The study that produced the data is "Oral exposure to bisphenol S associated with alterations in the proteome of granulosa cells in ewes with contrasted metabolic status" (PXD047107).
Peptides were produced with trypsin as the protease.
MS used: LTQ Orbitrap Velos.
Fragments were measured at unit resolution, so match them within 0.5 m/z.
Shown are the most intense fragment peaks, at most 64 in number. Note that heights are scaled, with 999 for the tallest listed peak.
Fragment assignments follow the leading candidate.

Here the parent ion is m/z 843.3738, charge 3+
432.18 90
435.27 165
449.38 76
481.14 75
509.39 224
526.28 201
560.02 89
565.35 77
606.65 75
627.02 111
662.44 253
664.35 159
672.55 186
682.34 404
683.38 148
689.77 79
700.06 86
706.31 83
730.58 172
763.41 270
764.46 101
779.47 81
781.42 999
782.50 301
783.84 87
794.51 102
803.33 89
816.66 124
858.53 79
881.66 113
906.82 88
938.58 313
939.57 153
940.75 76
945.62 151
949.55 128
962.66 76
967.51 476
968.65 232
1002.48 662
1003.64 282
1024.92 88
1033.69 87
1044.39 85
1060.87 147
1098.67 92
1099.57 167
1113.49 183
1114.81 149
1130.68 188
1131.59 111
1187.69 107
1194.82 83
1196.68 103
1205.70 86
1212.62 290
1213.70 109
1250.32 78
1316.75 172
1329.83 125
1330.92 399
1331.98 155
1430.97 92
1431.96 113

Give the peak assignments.
  509.39 y4
  672.55 y5
  858.53 y6
  945.62 y7
  1002.48 y8
  1130.68 y9
  1316.75 y10
  526.28 b5
  682.34 b7
  967.51 b9
  1098.67 b10
  1212.62 b11
  700.06 b12^2
  565.35 b6-H2O
  664.35 b7-H2O
  763.41 b8-H2O
  949.55 b9-H2O
  781.42 b8 or y12^2
  683.38 b7 iso1
  764.46 b8-H2O iso1
  968.65 b9 iso1
  1003.64 y8 iso1
  1131.59 y9 iso1
  1213.70 b11 iso1

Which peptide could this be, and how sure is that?
HGTDDGVVWMNWQGSWYSM[Oxidation]KK - 0.99

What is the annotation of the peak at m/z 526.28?
The peak at m/z 526.28 is assigned to b5, which represents the first 5 residues (HGTDD), charge 1+.

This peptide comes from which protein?
Fibrinogen beta chain (JEQ12_007054, A0A836CUX2), residues 462 to 482; the same sequence is also encoded elsewhere (other genes: 1).